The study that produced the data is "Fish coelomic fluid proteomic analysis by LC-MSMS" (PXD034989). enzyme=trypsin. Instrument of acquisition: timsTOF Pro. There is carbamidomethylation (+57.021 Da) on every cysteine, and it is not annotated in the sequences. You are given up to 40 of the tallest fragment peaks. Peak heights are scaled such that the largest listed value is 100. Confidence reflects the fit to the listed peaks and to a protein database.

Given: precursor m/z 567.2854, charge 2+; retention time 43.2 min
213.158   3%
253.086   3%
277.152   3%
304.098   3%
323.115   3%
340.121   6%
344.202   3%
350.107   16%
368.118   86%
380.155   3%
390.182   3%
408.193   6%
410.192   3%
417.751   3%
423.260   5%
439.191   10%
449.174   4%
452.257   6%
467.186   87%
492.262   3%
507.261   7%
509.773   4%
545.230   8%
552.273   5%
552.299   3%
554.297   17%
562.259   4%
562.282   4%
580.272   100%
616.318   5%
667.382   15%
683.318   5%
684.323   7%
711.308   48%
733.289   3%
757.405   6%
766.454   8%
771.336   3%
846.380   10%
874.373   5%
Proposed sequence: DDHVIMYLK
Estimated confidence: high
Mods: none; Molecular formula: C51H80N12O15S; Precursor mass error: -2.1 ppm; Cleavages seen: 7 of 8; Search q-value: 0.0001; Measured neutral mass: 1132.556 Da; Residues the ladder does not order: L8-K9
What each peak is: 213.158 (internal VI), 277.152 (internal YL), 340.121 (a3), 344.202 (internal VIM), 350.107 (b3-H2O), 368.118 (b3), 408.193 (internal IMY), 423.260 (y3), 439.191 (a4), 449.174 (b4-H2O), 452.257 (y7 2+), 467.186 (b4), 507.261 (internal VIMY), 509.773 (y8 2+), 552.273 (a5), 554.297 (y4), 562.259 (b5-H2O), 580.272 (b5), 667.382 (y5), 683.318 (a6), 711.308 (b6), 766.454 (y6), 846.380 (a7), 874.373 (b7)